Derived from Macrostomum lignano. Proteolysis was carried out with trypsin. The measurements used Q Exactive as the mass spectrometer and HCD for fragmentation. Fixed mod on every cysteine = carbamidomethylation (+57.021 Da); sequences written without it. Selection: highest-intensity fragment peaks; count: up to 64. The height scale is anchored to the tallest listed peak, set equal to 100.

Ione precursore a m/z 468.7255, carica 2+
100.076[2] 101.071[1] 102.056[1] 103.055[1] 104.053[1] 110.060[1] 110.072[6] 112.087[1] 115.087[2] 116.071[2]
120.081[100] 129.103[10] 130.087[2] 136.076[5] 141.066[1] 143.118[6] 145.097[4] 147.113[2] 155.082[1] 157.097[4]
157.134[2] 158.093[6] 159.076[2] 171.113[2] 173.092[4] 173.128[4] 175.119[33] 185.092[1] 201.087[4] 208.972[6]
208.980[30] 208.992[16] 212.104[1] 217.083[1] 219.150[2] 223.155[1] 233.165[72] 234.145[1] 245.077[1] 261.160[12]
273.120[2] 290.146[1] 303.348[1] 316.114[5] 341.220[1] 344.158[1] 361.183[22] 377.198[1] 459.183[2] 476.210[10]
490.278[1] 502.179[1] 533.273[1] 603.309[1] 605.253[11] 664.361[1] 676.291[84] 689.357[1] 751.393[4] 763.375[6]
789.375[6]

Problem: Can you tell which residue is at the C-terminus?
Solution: It is arginine (R).

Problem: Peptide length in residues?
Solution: Residues: 8.

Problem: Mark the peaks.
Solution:
- 175.119: y1
- 290.146: y2
- 361.183: y3
- 476.210: y4
- 605.253: y5
- 676.291: y6
- 789.375: y7
- 261.160: b2
- 158.093: y1-NH3
- 273.120: y2-NH3
- 344.158: y3-NH3
- 459.183: y4-NH3
- 233.165: a2
- 173.092: int. AE-CO
- 201.087: int. AE
- 217.083: int. ED-CO
- 245.077: int. ED
- 316.114: int. AED
- 102.056: imm E
- 112.087: imm R-NH3
- 120.081: imm F

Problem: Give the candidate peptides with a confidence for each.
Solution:
1) FIAEDADR: very strong

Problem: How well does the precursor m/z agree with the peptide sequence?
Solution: The calculated m/z comes out at 468.7247, for an error of +1.7 ppm.

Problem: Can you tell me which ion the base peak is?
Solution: m/z 120.081: imm F, the immonium ion of phenylalanine.